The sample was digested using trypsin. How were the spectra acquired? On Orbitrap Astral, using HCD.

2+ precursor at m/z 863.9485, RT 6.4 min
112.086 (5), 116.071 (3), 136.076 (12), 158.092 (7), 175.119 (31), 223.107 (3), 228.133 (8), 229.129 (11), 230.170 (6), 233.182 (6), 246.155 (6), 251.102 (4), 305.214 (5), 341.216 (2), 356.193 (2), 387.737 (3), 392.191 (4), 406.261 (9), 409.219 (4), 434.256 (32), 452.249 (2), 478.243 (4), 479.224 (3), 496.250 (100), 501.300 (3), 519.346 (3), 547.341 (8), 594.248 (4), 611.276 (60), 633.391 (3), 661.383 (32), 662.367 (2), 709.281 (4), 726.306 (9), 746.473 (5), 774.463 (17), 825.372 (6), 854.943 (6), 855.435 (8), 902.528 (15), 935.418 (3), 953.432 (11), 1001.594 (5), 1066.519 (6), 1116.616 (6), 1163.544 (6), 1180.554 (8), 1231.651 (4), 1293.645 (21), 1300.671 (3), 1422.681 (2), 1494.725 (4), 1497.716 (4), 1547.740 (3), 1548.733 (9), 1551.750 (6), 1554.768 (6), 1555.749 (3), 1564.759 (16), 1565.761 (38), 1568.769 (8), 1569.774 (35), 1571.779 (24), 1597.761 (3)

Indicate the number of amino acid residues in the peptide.
Number of residues: 12.

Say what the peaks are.
175.119 (y1), 246.155 (y2), 409.219 (y3), 496.250 (y4), 611.276 (y5), 726.306 (y6), 825.372 (y7), 953.432 (y8), 1066.519 (y9), 1180.554 (y10), 1293.645 (y11), 434.256 (b1), 547.341 (b2), 661.383 (b3), 774.463 (b4), 902.528 (b5), 1001.594 (b6), 1116.616 (b7), 1231.651 (b8), 158.092 (y1-NH3), 229.129 (y2-NH3), 392.191 (y3-NH3), 478.243 (y4-H2O), 479.224 (y4-NH3), 594.248 (y5-NH3), 709.281 (y6-NH3), 935.418 (y8-H2O), 1163.544 (y10-NH3), 1300.671 (b9-H2O), 406.261 (a1), 519.346 (a2), 633.391 (a3), 746.473 (a4), 854.943 (prec-H2O++), 855.435 (prec-NH3++), 223.107 (SY-CO internal), 228.133 (LN internal), 251.102 (SY internal), 341.216 (LNI internal), 356.193 (NIQ internal), 112.086 (imm R-NH3), 136.076 (imm Y), 305.214 (tag ion)

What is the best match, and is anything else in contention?
[TMTpro]-ELNIQVDDSYAR
Confidence in the match: very high